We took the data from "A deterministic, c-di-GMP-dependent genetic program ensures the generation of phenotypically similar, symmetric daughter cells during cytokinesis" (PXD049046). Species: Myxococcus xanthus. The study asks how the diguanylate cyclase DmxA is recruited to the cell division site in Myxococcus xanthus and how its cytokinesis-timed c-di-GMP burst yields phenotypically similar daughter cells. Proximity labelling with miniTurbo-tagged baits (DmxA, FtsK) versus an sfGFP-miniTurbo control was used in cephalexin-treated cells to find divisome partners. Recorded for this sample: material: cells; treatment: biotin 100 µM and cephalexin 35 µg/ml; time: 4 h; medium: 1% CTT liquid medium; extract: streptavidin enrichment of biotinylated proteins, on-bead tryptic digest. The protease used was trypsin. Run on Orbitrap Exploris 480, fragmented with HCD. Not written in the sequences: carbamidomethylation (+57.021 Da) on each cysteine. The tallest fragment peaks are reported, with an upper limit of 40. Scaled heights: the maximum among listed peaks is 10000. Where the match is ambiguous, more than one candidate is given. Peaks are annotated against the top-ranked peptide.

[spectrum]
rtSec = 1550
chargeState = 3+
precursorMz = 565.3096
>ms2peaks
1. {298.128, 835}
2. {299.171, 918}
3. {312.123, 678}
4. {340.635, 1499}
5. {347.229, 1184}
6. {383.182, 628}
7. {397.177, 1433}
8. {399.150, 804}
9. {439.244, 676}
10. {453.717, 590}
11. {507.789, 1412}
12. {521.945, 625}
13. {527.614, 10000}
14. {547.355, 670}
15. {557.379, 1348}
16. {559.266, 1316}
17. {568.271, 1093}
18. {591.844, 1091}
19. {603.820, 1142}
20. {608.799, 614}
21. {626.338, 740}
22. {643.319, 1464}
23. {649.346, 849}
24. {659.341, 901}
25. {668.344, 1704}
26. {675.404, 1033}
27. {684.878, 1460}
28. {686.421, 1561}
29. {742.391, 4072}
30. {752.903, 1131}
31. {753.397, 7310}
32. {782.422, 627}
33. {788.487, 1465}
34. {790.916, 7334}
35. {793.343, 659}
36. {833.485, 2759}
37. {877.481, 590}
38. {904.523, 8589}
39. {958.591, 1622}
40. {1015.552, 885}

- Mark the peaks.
  347.23 [y3 +ISK]; 675.40 [y6 +QTV]; 788.49 [y7 +L]; 958.59 [y9 +GL]; 591.84 [y11^2 +SH]; 684.88 [y13^2 +AD]; 742.39 [y14^2 +D]; 790.92 [y15^2 +P]; 527.61 [y15^3]; 793.34 [b8]; 397.18 [b8^2]; 453.72 [b9^2 +L]; 399.15 [int PDAD]

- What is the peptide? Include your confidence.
  IPDADSHGLLQTVISK, probability 99%